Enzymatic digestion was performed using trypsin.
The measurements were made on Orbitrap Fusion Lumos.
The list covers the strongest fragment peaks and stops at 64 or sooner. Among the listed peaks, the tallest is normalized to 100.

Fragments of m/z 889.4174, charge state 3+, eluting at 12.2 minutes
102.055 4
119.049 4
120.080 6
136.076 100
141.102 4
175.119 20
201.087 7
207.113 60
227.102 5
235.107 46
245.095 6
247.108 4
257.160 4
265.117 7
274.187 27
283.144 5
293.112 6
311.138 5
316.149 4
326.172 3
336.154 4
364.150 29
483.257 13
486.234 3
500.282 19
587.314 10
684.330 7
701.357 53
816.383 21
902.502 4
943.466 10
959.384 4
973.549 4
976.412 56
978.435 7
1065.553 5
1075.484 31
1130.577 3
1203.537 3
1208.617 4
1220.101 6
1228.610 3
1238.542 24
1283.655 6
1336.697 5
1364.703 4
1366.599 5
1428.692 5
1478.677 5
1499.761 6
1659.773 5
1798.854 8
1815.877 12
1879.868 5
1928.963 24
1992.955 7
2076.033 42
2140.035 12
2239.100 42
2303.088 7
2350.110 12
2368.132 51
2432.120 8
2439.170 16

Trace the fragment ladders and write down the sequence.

Precursor (3+) at m/z 889.4174: neutral mass 2665.230 Da.

y fragments, read from the C-terminus, starting with one water and one proton (19.018):
y1 175.119: +156.101 = R
y2 274.187: +99.068 = V
y4 500.282: +226.095 = maybe E + P; order not shown
y5 587.314: +87.032 = S
y6 701.357: +114.043 = N
y7 816.383: +115.026 = D
y8 976.412: +160.029 = C(+57.02)
y9 1075.484: +99.072 = V
y10 1238.542: +163.058 = Y
y11 1366.599: +128.057 = Q
y 1879.868: +513.269 = a gap, left open
y 1992.955: +113.087 = L/I
y 2140.035: +147.080 = F
y 2303.088: +163.053 = Y
y 2432.120: +129.032 = E
Remainder from the last y ion to MH+: 234.12 = maybe A + Y, or F + S, or H + P; order not shown

b ions read from the N-terminal end; the starting point is a proton (1.007):
b2 235.107: +234.100 = maybe A + Y, or F + S, or H + P; order not shown
b3 364.150: +129.043 = E
b 943.466: +579.316 = a gap, left open
b 1428.692: +485.226 = a gap, left open

From b 943.466, y 1879.868 and the neutral mass: 156.09 = R
From b 943.466, y 1366.599 and the neutral mass: 357.18 = a gap, left open

What the steps support is <gap 234.100>EYFLR<gap 357.18>QYVC(cam)DNS<gap 226.095>VR; they leave the rest open. L = Leu or Ile.

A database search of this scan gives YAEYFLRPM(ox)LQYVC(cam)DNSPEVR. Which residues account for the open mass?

Gap 234.100 -> YA (234.100)
Gap 357.18 -> PM(ox)L (357.172)
Gap 226.095 -> PE (226.095)
Peptide mass: 2665.230 Da (calculated).

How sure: 0.99
Peak assignments: 175.12 = y1 | 274.19 = y2 | 500.28 = y4 | 587.31 = y5 | 701.36 = y6 | 816.38 = y7 | 976.41 = y8 | 1075.48 = y9 | 1238.54 = y10 | 1366.60 = y11 | 1879.87 = y15 | 1992.96 = y16 | 2140.04 = y17 | 2303.09 = y18 | 2432.12 = y19 | 235.11 = b2 | 364.15 = b3 | 943.47 = b7 | 1428.69 = b11 | 257.16 = y2-NH3 | 483.26 = y4-NH3 | 684.33 = y6-NH3 | 959.38 = y8-NH3 | 1659.77 = y14-CH4SO | 1815.88 = y15-CH4SO | 1928.96 = y16-CH4SO | 2076.03 = y17-CH4SO | 2239.10 = y18-CH4SO | 2368.13 = y19-CH4SO | 2439.17 = y20-CH4SO | 1364.70 = b11-CH4SO | 207.11 = a2 | 336.15 = a3 | 201.09 = int. AE | 227.10 = int. PE | 245.10 = int. PM(ox) | 265.12 = int. EY-CO | 283.14 = int. YF-CO | 293.11 = int. EY | 311.14 = int. YF | 326.17 = int. PEV | 486.23 = int. PM(ox)LQ | 102.06 = Imm-E | 120.08 = Imm-F | 136.08 = Imm-Y